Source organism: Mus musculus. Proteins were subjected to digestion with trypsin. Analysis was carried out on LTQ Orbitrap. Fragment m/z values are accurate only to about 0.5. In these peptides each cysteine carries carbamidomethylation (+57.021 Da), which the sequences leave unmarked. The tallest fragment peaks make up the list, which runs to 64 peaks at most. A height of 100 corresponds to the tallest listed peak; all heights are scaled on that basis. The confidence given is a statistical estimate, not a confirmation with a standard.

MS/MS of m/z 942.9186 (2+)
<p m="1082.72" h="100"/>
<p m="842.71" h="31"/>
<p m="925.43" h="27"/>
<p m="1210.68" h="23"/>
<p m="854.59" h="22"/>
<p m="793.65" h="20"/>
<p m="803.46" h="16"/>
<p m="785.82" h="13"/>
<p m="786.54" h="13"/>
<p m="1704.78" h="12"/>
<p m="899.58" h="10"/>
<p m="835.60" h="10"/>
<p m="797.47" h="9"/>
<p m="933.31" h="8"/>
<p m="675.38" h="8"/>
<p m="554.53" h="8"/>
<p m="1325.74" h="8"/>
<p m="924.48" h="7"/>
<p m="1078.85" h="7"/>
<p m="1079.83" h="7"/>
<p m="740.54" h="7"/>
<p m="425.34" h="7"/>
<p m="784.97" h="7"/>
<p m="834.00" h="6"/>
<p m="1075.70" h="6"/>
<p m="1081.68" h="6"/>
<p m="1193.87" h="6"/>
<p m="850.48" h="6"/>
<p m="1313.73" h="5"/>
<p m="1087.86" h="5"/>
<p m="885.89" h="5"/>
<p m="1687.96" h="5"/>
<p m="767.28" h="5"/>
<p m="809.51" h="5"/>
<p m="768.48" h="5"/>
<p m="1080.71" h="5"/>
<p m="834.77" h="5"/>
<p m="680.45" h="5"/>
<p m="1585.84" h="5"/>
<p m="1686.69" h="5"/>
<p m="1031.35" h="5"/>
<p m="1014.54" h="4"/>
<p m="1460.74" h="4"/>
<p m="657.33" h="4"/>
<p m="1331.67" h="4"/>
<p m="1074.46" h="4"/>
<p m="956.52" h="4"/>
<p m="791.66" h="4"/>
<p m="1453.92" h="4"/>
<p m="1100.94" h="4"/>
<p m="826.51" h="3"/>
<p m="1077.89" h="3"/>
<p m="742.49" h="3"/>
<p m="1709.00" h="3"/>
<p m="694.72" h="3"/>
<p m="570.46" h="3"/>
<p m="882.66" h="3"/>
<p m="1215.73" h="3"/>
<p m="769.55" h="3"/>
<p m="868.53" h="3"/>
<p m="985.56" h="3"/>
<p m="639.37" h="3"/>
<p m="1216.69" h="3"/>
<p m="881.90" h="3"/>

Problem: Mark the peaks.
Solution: 425.34 is y3 | 554.53 is y4 | 657.33 is b6-H2O | 675.38 is b6 | 740.54 is y5 | 786.54 is b7-NH3 | 797.47 is y6 | 803.46 is b7 | 835.60 is y14++ | 854.59 is y7 | 985.56 is y8 | 1014.54 is b9-NH3 | 1082.72 is y9 | 1210.68 is y10 | 1313.73 is b12-H2O | 1325.74 is y11 | 1331.67 is b12 | 1453.92 is y12 | 1460.74 is b13 | 1704.78 is b15

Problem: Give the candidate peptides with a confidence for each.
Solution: NTSEQDQPMGGWEMIR[+6.0201], very strong

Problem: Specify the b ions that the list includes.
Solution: b6, b7, b12, b13 and b15.

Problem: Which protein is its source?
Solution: Lamin-B1 (Lmnb1, P14733), residues 459 to 474.

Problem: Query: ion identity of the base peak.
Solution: The identity of the m/z 1082.72 peak is y9: the last 9 residues (PMGGWEMIR), charge 1+.

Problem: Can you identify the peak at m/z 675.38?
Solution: The peak at m/z 675.38 belongs to b6, i.e. the first 6 residues (NTSEQD), charge 1+.